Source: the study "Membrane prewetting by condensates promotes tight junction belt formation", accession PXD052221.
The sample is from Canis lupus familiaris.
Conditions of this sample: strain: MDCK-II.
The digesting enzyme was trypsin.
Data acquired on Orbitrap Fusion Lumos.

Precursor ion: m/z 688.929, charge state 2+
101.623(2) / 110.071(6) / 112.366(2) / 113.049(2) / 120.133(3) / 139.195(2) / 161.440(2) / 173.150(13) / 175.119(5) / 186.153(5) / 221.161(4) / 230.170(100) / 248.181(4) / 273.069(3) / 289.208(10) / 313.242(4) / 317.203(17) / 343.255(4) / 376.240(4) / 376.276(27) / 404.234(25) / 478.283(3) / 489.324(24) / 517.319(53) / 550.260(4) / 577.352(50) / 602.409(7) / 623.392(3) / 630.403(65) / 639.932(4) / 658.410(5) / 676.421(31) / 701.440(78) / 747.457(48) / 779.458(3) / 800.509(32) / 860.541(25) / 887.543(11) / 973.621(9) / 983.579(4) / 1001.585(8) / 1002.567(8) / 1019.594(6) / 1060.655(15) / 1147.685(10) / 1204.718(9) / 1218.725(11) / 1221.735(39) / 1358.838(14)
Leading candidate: [TMT6plex]-SSLLAVSNK[TMT6plex] 0.99
Modified residues: a TMT 6/10/11-plex tag on the N-terminus and a TMT 6/10/11-plex tag on K9
Cleavages seen: 8 of 8
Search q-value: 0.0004
Measured neutral mass: 1375.843 Da
Order not shown by the fragments: none
Interpreted peaks: whole tag at 230.170 | b5 at 701.440 | b4 at 630.403 | b3 at 517.319 | y3 at 577.352 | y5 at 747.457 | b6 at 800.509 | y4 at 676.421 | y1 at 376.276 | b2 at 404.234 | y6 at 860.541 | a3 at 489.324 | b1 at 317.203 | y8 at 1060.655 | b7 at 887.543 | a1 at 289.208 | y7 at 973.621 | b8 at 1001.585 | a4 at 602.409 | y4-H2O at 658.410 | a2 at 376.240 | b8-H2O at 983.579